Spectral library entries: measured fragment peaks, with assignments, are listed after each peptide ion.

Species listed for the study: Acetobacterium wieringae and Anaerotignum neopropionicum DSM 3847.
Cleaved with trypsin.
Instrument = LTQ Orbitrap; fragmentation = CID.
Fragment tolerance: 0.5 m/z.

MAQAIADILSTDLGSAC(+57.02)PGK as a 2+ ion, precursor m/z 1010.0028
[301.30,1588]
[324.28,1593]
[461.13,2206] [y4+]
[510.39,2341]
[545.11,1941]
[566.46,1531]
[585.90,2661] [b6+]
[592.78,2007]
[610.35,1719]
[611.63,3284]
[628.38,3767]
[656.51,1398]
[658.33,2180]
[675.33,1262]
[676.60,1738]
[691.98,1379]
[692.71,1560]
[694.43,2272]
[702.71,1727]
[711.85,6553]
[712.55,2554]
[730.41,2947]
[740.48,2135]
[776.40,1307]
[789.29,1619] [y8+]
[808.84,2695]
[809.52,1571] [y16++]
[810.51,1577]
[814.21,2986] [b8+]
[826.43,3679]
[827.23,2590]
[828.02,3345]
[844.11,3196]
[844.94,2703]
[861.52,1567]
[882.84,1508]
[895.69,1478]
[904.54,1942]
[927.25,5996] [b9+]
[939.34,1510]
[946.03,2214]
[954.80,1307]
[956.06,1666]
[964.25,1296]
[973.59,1599]
[974.44,7070]
[980.40,1333]
[991.26,7163]
[992.41,10000]
[1049.55,1627]
[1092.50,1504] [y11+]
[1097.33,3848] [b11-H2O+]
[1112.46,1366]
[1165.76,1588]
[1205.76,1648]
[1344.04,1305]
[1382.65,1523] [b14-H2O+]
[1400.72,3933] [b14+]
[1433.54,1776] [y14+]
[1522.53,1548]
[1540.25,2169]
[1558.51,4905] [b16+]
[1718.29,4124]
[1718.96,1697]
Reliability: 98%

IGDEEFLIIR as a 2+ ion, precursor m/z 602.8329
[175.22,572] [y1+]
[245.02,630]
[286.11,884] [b3+]
[288.25,4775] [y2+]
[352.28,441]
[368.41,517]
[369.44,458]
[397.10,957] [b4-H2O+]
[401.28,5371] [y3+]
[415.12,760] [b4+]
[420.77,458]
[421.57,493]
[470.38,1083]
[471.46,646]
[478.97,773]
[480.21,452]
[501.34,534]
[514.45,4236] [y4+]
[518.42,647]
[522.71,1028]
[526.23,556] [b5-H2O+]
[527.17,2068]
[527.90,456]
[535.61,2920]
[536.53,1599]
[544.26,1561] [b5+]
[566.75,993]
[569.78,505]
[570.62,438]
[578.37,1085]
[583.34,615]
[584.18,1558]
[585.15,1710]
[590.58,946]
[592.34,3186]
[593.50,10000] [precursor-H2O++]
[613.97,604]
[620.46,1885]
[621.38,1493]
[622.47,1385]
[628.86,561]
[661.59,6611] [y5+]
[673.00,801]
[691.29,1379] [b6+]
[692.67,1343]
[729.24,455]
[733.52,1553]
[734.48,1865]
[735.40,861]
[749.42,851]
[786.31,1559] [b7-H2O+]
[790.70,5024] [y6+]
[804.42,2747] [b7+]
[829.44,509]
[847.52,591]
[889.57,528] [a8+]
[899.54,573] [b8-H2O+]
[916.70,701]
[917.44,3586] [b8+]
[919.61,3333] [y7+]
[1030.36,1459]
[1034.51,4197] [y8+]
[1073.69,504] [y9-H2O+]
[1091.63,4016] [y9+]
Reliability: 99%

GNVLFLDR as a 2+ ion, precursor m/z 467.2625
[152.88,360]
[162.04,361]
[172.04,1127] [b2+]
[173.15,422]
[185.24,953]
[197.05,886]
[200.05,454]
[235.00,363]
[242.73,392]
[271.09,1254] [b3+]
[300.08,849]
[309.37,743]
[319.74,1215]
[335.39,771]
[337.06,427]
[349.07,556]
[354.52,630]
[367.38,509]
[379.19,530]
[384.24,866] [b4+]
[388.86,419]
[399.15,518]
[403.50,1160]
[406.24,708]
[406.89,786]
[410.21,436]
[412.76,551]
[414.94,2051]
[420.99,623]
[424.53,521]
[425.60,3245]
[433.61,983]
[436.66,939]
[438.16,946]
[439.28,1472]
[443.25,363]
[449.43,3083]
[450.31,3489]
[458.17,661]
[459.94,811]
[474.48,633]
[486.63,1190]
[500.00,586]
[514.53,362]
[530.50,438]
[531.19,1995] [b5+]
[534.33,1179]
[537.57,328]
[550.42,9248] [y4+]
[551.41,1951] [y4+ M+1]
[556.58,1862]
[601.63,712]
[607.51,382]
[634.62,1492]
[644.52,714] [b6+]
[652.35,419]
[663.35,10000] [y5+]
[664.03,449]
[690.22,715]
[748.71,360]
[759.77,771]
[762.68,3040] [y6+]
[773.30,1251]
[803.16,456]
Reliability: 99%

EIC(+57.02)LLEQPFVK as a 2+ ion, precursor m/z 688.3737
[215.13,139]
[246.25,338] [y2+]
[274.12,132]
[294.25,171]
[385.13,1962] [b3-H2O+]
[387.29,166]
[403.28,499]
[407.21,320]
[425.11,237]
[426.41,164]
[443.11,161]
[470.12,435]
[471.73,126]
[472.37,131]
[490.47,7466]
[497.94,4780]
[513.61,140]
[516.16,883] [b4+]
[528.35,116]
[538.07,187]
[539.01,116]
[556.29,500]
[558.30,500] [y9-H2O++]
[559.36,189]
[567.31,2394] [y9++]
[585.66,172]
[600.51,490]
[601.39,934] [y5-NH3+ or a5+]
[611.08,5620]
[618.31,5112] [y5+]
[629.27,2405] [b5+]
[644.46,227]
[669.78,509]
[670.46,700]
[671.33,142]
[678.51,270]
[679.21,334] [precursor-H2O++]
[729.71,555]
[730.56,291]
[739.44,531]
[740.19,2051] [b6-H2O+]
[747.29,10000] [y6+]
[758.16,1840] [b6+]
[816.18,205]
[842.48,201] [y7-H2O+]
[843.57,125] [y7-H2O+ M+1]
[860.40,4399] [y7+]
[867.42,154]
[868.18,1051] [b7-H2O+]
[869.34,292]
[878.30,124]
[885.70,495]
[886.30,3406] [b7+]
[918.12,159]
[965.55,147]
[973.40,2164] [y8+]
[1098.78,122]
[1111.54,184]
[1112.38,178]
[1130.38,442] [b9+]
[1133.44,1227] [y9+]
[1211.21,2666]
[1228.73,522] [y10-H2O+]
[1229.52,4597] [b10+]
Reliability: 99%

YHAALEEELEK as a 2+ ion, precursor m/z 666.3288
[228.20,638]
[240.17,240]
[273.11,211] [a2+]
[276.10,106]
[282.99,142]
[284.23,943]
[301.26,4932] [b2+]
[302.27,177]
[308.26,178]
[354.26,479] [b3-H2O+]
[372.18,1737] [b3+]
[373.17,108] [b3+ M+1]
[389.33,369] [y3+]
[443.11,533] [b4+]
[500.31,123]
[518.32,312] [y4+]
[528.41,211]
[529.31,165]
[556.30,1082] [b5+]
[557.47,222] [b5+ M+1]
[566.15,776]
[566.85,178]
[574.99,322]
[575.81,416]
[576.44,113]
[585.06,2163] [y10++]
[590.10,248]
[627.08,161]
[629.44,135]
[630.44,178]
[633.78,115]
[635.54,104]
[640.14,143]
[643.35,135]
[647.45,771] [y5+]
[649.03,10000]
[650.21,307]
[656.75,886]
[657.57,1881] [precursor-H2O++]
[685.24,308] [b6+]
[756.51,124]
[776.36,1359] [y6+]
[777.38,103] [y6+ M+1]
[814.40,408] [b7+]
[885.21,241]
[889.45,1711] [y7+]
[890.56,282] [y7+ M+1]
[917.63,199]
[935.70,158]
[943.31,490] [b8+]
[960.49,3555] [y8+]
[961.55,569] [y8+ M+1]
[1002.17,119]
[1003.71,106]
[1031.46,9385] [y9+]
[1032.51,1501] [y9+ M+1]
[1047.53,208]
[1048.52,279]
[1049.31,215]
[1056.42,394] [b9+]
[1185.43,774] [b10+]
[1203.45,129]
Reliability: 99%